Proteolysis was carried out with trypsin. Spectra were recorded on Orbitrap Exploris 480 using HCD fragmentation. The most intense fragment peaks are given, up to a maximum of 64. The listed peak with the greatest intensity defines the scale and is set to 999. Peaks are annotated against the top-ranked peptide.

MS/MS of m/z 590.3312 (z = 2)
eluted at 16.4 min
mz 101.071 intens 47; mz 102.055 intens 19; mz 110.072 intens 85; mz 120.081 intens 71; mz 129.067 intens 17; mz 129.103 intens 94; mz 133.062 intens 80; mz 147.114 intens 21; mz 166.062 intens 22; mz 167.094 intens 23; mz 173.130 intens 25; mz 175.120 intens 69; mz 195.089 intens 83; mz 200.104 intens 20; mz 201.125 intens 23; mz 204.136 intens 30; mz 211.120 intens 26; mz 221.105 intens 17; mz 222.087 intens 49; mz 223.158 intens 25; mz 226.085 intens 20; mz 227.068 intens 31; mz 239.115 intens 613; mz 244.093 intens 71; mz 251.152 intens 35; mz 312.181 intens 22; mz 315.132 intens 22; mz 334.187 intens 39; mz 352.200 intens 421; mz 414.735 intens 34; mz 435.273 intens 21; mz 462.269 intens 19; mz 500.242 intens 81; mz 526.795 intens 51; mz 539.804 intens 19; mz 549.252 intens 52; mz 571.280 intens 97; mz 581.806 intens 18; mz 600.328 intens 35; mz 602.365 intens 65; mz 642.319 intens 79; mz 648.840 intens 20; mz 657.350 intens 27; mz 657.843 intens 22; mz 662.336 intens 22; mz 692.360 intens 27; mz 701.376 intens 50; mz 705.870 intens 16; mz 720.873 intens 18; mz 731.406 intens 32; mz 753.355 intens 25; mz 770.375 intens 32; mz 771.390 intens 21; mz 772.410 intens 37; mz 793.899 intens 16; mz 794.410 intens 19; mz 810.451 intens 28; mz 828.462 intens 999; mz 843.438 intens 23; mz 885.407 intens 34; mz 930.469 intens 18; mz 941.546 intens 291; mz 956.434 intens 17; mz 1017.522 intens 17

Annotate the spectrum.
102.055: immonium E | 110.072: immonium H | 175.120: y1 | 211.120: a2 | 221.105: b2-H2O | 223.158: int. HL-CO | 239.115: b2 | 251.152: int. HL | 334.187: b3-H2O | 352.200: b3 | 414.735: y8^2 | 462.269: y9-H2O^2 | 539.804: y10^2 | 602.365: y6 | 731.406: y7 | 810.451: y8-H2O | 828.462: y8 | 941.546: y9

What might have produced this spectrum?
THLPEGVLTGR (99%)
Probable second peptide in the scan: DQAQDQETHGGATSSAAEHFLR/4 at m/z 589.77, with 244.093: b2 | 315.132: b3 | 435.273: y3 | 701.376: y5 | 772.410: y6 | 1017.522: y9